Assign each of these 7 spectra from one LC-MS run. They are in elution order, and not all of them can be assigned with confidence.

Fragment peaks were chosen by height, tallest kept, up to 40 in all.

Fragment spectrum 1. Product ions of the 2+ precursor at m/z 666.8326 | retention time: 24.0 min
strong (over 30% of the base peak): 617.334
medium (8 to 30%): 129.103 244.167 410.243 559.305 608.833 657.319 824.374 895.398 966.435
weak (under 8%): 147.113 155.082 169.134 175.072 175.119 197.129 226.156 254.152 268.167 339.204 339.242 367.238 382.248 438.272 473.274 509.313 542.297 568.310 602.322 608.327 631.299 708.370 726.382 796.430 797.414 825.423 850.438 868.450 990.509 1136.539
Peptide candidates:
  VPGLAAPSS[Phospho]PTQK: 90%
  VPGLAAPS[Phospho]SPTQK: 5%
The site of the modification is ambiguous.
Matched intensity: 41%; Measured neutral mass: 1331.651 Da; Stretches of unproven order: V1-P2, P7-S9, P10-Q12
Peak assignments, taking the likeliest candidate: 129.103 y1-18; 147.113 y1; 169.134 a2; 197.129 b2; 226.156 a3; 254.152 b3; 268.167 int. PGL; 339.204 int. PGLA; 339.242 a4; 367.238 b4; 410.243 int. PGLAA; 438.272 b5; 473.274 y4; 509.313 b6; 542.297 y5-98; 568.310 y12-98^2+; 726.382 y7-98; 797.414 y8-98; 868.450 y9-98; 895.398 y8; 966.435 y9; 1136.539 y11

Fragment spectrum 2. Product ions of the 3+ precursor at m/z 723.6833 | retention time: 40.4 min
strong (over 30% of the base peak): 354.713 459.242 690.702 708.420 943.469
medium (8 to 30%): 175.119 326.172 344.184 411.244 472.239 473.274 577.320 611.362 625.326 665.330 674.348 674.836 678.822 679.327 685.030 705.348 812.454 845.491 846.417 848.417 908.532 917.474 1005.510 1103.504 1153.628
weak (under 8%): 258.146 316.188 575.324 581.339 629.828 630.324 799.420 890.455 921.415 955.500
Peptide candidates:
  YKDANIM[Oxidation]S[Phospho]PGSSLPSLHVR isolated at M+1: 90%
Matched intensity: 30%; Measured neutral mass: 2168.028 Da (M+1 peak); Stretches of unproven order: Y1-I6, M7-S8, P9-S11, S12-L13, S15-L16, H17-V18
Peak assignments: 175.119 y1; 354.713 y6^2+; 411.244 y3; 575.324 y11^2+; 611.362 y5; 705.348 b6; 708.420 y6; 908.532 y8; 921.415 b8-98

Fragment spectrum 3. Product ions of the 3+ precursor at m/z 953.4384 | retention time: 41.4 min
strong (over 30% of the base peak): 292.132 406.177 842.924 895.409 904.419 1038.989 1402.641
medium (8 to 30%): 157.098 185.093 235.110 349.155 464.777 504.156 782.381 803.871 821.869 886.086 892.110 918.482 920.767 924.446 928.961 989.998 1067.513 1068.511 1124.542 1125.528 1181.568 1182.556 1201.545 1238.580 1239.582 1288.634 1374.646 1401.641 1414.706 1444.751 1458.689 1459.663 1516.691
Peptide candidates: none found
Measured neutral mass: 2857.293 Da

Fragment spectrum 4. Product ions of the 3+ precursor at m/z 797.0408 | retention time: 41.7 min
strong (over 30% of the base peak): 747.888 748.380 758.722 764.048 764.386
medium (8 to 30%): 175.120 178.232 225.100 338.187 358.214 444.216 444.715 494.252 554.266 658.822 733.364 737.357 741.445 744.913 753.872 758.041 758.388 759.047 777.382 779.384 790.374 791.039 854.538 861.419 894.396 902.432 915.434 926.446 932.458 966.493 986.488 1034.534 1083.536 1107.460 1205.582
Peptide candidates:
  RGHYEFPVVDDLSS[Phospho]GDTKER isolated at M+2: 25%
  RGHYEFPVVDDLS[Phospho]SGDTKER isolated at M+2: 15%
  RGHYEFPVVDDLSSGDT[Phospho]KER isolated at M+2: 10%
The site of the modification is ambiguous.
Measured neutral mass: 2388.101 Da (M+2 peak)
Peak assignments, taking the likeliest candidate: 175.120 y1; 444.216 b7^2+; 444.715 b7^2+ isotope; 790.374 b6; 861.419 y8-98; 986.488 b8; 1107.460 y19-17^2+

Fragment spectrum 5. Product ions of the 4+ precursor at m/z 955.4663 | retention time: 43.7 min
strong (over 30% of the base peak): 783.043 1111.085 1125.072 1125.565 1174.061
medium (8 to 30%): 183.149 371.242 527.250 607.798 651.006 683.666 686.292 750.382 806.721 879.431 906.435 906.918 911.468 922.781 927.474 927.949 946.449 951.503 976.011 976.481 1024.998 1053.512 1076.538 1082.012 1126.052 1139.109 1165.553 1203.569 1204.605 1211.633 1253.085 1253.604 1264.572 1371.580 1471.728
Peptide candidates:
  LPPSS[Phospho]PQKLADVSAPSGGPPPPHSPYSGPPSRGS[Phospho]PVR isolated at M+1: 30%
  LPPSS[Phospho]PQKLADVSAPSGGPPPPHS[Phospho]PYSGPPSRGSPVR isolated at M+1: 25%
  LPPS[Phospho]SPQKLADVSAPSGGPPPPHSPYSGPPSRGS[Phospho]PVR isolated at M+1: 10%
  LPPS[Phospho]SPQKLADVSAPSGGPPPPHS[Phospho]PYSGPPSRGSPVR isolated at M+1: 5%
The site of the modification is ambiguous.
Measured neutral mass: 3817.836 Da (M+1 peak)
Peak assignments, taking the likeliest candidate: 183.149 a2; 371.242 y3; 607.798 b11^2+; 683.666 y19^3+; 783.043 y23^3+; 806.721 y24^3+; 927.474 y18-98^2+; 927.949 y17^2+; 976.011 y19-98^2+; 1024.998 y19^2+; 1053.512 y20^2+; 1076.538 y22-98^2+; 1082.012 y21^2+; 1125.072 y23-98^2+; 1125.565 y23-98^2+ isotope; 1165.553 y23-17^2+; 1174.061 y23^2+; 1253.085 y25^2+; 1471.728 b14

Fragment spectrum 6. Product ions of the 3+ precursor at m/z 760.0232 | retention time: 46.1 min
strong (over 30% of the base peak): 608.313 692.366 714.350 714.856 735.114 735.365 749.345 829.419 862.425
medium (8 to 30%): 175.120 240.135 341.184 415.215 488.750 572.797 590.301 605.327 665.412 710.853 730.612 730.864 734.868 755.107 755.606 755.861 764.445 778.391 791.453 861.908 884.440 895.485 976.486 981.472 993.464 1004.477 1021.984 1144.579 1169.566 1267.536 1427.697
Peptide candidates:
  GPELMAIEGLENGEGPTT[Phospho]AGPR isolated at M+2: 20%
  GPELMAIEGLENGEGPT[Phospho]TAGPR isolated at M+2: 15%
The site of the modification is ambiguous.
Measured neutral mass: 2277.048 Da (M+2 peak)
Peak assignments, taking the likeliest candidate: 175.120 y1; 341.184 y7-98^2+

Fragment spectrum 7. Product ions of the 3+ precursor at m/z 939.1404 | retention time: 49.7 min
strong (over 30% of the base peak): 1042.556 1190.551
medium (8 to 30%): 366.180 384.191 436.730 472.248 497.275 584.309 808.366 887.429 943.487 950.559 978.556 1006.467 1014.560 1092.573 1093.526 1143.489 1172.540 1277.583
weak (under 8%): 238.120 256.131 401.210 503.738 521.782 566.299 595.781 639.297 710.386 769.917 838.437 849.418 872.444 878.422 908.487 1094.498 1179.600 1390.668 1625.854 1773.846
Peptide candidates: unidentified
Measured neutral mass: 2814.399 Da

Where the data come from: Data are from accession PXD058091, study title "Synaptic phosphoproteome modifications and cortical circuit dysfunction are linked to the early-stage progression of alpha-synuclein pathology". The sample under study is from Mus musculus. The sample: strain: C57; material: sensorimotor cortex homogenate; treatment: alpha-synuclein preformed fibrils; time: 3 months post-injection; extract: phosphopeptide enrichment (PolyMAC). Proteins were cut into peptides with trypsin. The mass spectrometer used was Orbitrap Fusion Lumos, with HCD as the fragmentation method.